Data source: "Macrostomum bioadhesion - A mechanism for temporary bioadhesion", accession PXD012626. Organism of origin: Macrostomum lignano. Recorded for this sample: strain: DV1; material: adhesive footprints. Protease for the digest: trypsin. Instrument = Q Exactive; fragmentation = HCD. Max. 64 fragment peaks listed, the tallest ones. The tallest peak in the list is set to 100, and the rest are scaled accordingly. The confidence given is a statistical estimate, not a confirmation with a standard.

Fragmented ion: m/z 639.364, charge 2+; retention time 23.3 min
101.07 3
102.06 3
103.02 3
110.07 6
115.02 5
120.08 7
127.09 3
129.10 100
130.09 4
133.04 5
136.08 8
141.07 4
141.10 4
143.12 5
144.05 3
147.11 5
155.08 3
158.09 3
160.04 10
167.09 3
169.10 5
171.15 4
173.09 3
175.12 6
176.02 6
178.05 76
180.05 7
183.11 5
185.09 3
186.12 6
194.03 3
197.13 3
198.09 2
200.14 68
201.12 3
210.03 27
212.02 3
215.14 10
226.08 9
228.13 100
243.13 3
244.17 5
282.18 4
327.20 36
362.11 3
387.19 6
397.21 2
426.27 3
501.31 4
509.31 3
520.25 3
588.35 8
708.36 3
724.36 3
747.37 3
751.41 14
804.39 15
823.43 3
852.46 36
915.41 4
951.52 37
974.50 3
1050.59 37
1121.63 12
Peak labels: 129.10: a1, 228.13: b2, 200.14: a2, 1050.59: y9, 951.52: y8, 327.20: b3, 852.46: y7, 751.41: y6, 1121.63: y10, 136.08: Imm-Y, 588.35: y5, 147.11: y1, 244.17: y2, 183.11: VT-H2O internal, 130.09: y1-NH3, 501.31: y4, 426.27: b4, 509.31: b5-H2O, 201.12: VT internal
Peptide: (cam)-VAVVTYSTRPK
Estimated confidence: moderate